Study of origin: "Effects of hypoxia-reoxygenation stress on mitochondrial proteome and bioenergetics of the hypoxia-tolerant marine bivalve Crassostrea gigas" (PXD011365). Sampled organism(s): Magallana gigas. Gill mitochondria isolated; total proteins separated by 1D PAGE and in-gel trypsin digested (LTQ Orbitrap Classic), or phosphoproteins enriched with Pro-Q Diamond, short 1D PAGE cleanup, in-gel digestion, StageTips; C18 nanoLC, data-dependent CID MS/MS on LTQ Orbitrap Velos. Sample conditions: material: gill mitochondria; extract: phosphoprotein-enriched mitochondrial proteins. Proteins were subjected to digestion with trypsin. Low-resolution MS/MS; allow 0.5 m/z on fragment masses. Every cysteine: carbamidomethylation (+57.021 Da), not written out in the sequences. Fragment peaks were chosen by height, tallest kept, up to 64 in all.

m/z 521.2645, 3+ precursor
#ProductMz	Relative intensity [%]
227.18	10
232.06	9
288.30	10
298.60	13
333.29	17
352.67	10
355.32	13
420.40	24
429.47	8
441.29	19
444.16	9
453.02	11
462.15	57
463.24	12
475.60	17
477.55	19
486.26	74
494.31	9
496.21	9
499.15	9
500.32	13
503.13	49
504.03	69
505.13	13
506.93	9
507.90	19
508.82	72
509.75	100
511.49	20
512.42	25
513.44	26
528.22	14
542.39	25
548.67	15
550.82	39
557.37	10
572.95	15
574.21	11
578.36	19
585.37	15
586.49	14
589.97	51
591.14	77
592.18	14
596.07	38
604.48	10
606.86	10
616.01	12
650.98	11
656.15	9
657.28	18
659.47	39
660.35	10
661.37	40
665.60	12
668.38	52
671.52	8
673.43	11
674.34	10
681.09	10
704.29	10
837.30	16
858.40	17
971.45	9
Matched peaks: 232.06 [y2+ +GR]; 333.29 [y3+ +T]; 462.15 [y4+ +E]; 591.14 [y5+ +E]; 704.29 [y6+ +L]; 604.48 [y11++]; 668.38 [y13++ +GA]; 227.18 [b2+ +IL]; 355.32 [b4+ +GA]; 657.28 [b7+ +SSQ]; 858.40 [b9+ +SN]; 971.45 [b10+ +L]; 486.26 [b10++]; 550.82 [b11++ +E]; 574.21 [y5-NH3+]; 444.16 [y4-H2O+ or y8-H2O++]; 463.24 [y4+ 13C]; 592.18 [y5+ 13C]
Candidate peptides: {"ILGASSQSNLEETGR": "almost certain, 99%"}
PTMs: none
Monoisotopic mass: 1560.7744 Da
Precursor mass error: -1.7 ppm
Intensity explained: 32%
Order not fixed by the main ion series: G3-A4, S5-Q7, S8-N9, G14-R15